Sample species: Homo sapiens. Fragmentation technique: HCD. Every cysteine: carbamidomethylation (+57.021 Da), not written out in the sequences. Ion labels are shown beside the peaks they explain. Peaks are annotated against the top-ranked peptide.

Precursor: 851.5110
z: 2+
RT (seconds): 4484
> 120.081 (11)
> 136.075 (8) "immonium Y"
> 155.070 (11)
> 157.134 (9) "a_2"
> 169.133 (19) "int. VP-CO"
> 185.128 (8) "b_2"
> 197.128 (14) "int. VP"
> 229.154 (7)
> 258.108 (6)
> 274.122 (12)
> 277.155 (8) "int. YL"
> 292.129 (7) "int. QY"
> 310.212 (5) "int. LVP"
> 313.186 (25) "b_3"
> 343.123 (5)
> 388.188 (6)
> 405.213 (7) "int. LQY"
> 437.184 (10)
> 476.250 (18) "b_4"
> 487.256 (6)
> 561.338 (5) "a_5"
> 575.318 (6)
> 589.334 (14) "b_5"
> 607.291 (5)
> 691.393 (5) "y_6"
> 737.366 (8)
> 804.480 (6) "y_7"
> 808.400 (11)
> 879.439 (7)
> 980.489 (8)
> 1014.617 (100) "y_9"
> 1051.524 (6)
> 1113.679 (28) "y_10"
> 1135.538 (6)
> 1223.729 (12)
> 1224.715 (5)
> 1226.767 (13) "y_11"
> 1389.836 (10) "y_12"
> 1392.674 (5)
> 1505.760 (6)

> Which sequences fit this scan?
#1 ALQYLVPILTQTLTK - 99%

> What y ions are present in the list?
y6, y7, y9, y10, y11 and y12.